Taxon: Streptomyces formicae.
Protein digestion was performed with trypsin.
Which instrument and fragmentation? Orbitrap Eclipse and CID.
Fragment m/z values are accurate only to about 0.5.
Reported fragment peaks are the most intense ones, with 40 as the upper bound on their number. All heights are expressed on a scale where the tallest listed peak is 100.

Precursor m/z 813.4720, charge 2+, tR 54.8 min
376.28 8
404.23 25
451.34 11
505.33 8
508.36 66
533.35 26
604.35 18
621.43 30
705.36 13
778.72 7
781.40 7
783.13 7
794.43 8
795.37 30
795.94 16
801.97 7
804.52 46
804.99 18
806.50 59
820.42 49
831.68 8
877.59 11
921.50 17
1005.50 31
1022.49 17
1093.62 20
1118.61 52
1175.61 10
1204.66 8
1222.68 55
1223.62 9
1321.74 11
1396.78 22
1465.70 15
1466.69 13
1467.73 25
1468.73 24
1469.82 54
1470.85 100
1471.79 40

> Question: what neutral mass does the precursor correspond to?
1624.929 Da, obtained as 2 × (m/z − 1.00728).

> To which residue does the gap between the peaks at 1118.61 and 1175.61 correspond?
A residue mass of 57.02, that of glycine (G), matches the observed gap of 57.00.

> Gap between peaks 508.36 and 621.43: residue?
The gap equals 113.07 and corresponds to leucine or isoleucine (L/I), which has a residue mass of 113.08.

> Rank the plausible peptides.
(tmtpro)-VEATDGQIGK(tmtpro) (prob. 0.99)

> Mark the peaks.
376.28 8 a1
404.23 25 b1
451.34 11 y1
505.33 8 a2
508.36 66 y2
533.35 26 b2
604.35 18 b3
621.43 30 y3
705.36 13 b4
778.72 7 unassigned
781.40 7 unassigned
783.13 7 unassigned
794.43 8 unassigned
795.37 30 unassigned
795.94 16 unassigned
801.97 7 unassigned
804.52 46 precursor-H2O²⁺
804.99 18 unassigned
806.50 59 y5
820.42 49 b5
831.68 8 unassigned
877.59 11 b6
921.50 17 y6
1005.50 31 b7
1022.49 17 y7
1093.62 20 y8
1118.61 52 b8
1175.61 10 b9
1204.66 8 y9-H2O
1222.68 55 y9
1223.62 9 y9 iso1
1321.74 11 unassigned
1396.78 22 unassigned
1465.70 15 unassigned
1466.69 13 unassigned
1467.73 25 unassigned
1468.73 24 unassigned
1469.82 54 unassigned
1470.85 100 unassigned
1471.79 40 unassigned

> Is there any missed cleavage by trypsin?
No missed cleavages.

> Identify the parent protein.
PRC domain containing protein (KY5_7998, A0A291QNB0), residues 25 to 34.

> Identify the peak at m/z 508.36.
Assignment for m/z 508.36: y2, i.e. the last 2 residues (GK), charge 1+.